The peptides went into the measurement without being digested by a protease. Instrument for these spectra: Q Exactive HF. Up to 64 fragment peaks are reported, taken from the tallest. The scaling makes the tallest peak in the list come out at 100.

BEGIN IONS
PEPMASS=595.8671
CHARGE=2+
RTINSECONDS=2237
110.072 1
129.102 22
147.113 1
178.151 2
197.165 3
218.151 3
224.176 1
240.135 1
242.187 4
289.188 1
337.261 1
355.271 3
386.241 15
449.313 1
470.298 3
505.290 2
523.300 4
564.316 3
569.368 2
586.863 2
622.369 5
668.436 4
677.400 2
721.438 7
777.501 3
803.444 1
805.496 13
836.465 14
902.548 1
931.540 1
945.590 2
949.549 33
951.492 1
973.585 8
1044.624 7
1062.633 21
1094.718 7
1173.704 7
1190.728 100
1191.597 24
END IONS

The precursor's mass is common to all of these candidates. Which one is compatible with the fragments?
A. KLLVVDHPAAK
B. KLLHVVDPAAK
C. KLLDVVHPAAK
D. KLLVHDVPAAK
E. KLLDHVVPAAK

Candidate C.

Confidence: 99%
Peak annotations:
110.07: immonium H
129.10: y1-18
147.11: y1
218.15: y2
224.18: b2-18
240.14: int PAA
242.19: b2
289.19: y3
337.26: b3-18
355.27: b3
386.24: y4
470.30: b4
523.30: y5
569.37: b5
586.86: parent-18^2
622.37: y6
668.44: b6
721.44: y7
777.50: a7
805.50: b7
836.47: y8
902.55: b8
931.54: y9-18
945.59: a9
949.55: y9
973.59: b9
1044.62: b10
1062.63: y10
1190.73: parent